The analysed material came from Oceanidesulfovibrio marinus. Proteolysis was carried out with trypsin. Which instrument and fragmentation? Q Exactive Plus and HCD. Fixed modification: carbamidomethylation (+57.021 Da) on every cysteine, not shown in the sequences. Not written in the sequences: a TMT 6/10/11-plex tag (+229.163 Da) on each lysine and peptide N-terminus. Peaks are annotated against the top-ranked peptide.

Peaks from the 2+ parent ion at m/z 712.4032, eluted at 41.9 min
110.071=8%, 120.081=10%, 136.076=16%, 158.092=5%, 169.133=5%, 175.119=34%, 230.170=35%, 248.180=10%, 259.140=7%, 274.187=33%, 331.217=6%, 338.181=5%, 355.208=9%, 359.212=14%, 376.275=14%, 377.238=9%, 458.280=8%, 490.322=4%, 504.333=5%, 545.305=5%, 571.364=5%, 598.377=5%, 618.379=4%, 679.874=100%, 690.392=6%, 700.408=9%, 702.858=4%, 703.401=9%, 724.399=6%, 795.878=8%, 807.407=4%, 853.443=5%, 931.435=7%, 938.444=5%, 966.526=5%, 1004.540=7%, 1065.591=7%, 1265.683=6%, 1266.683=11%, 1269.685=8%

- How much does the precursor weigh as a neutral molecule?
  The expression (m/z − 1.00728) × 2 evaluates to 1422.792 Da.

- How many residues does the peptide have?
  It contains 10 residues.

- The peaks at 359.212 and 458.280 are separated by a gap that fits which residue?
  The two peaks differ by 99.068; this matches valine (V), residue mass 99.068.

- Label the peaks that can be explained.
    120.081 immonium F
  158.092 y1-NH3+
  175.119 y1+
  230.170 intact tag
  259.140 y2-NH3+
  331.217 a1+
  359.212 b1+
  458.280 b2+
  571.364 b3+
  700.408 b4+
  703.401 precursor-H2O++
  724.399 y6+
  853.443 y7+
  966.526 y8+
  1065.591 y9+

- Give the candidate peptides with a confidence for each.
  EVLEFTSITR - confident, 99%

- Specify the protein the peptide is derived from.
  Chemotaxis protein CheW (E8L03_14600, A0ABX6NHG7), residues 31 to 40 (not unique: other genes encoding it, 1).

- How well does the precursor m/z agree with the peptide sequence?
  Expected m/z 712.4033; deviation -0.2 ppm.

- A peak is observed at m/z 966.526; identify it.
  m/z 966.526 is y8+: the last 8 residues (LEFTSITR), charge 1+.

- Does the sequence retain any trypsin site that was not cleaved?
  The peptide contains none.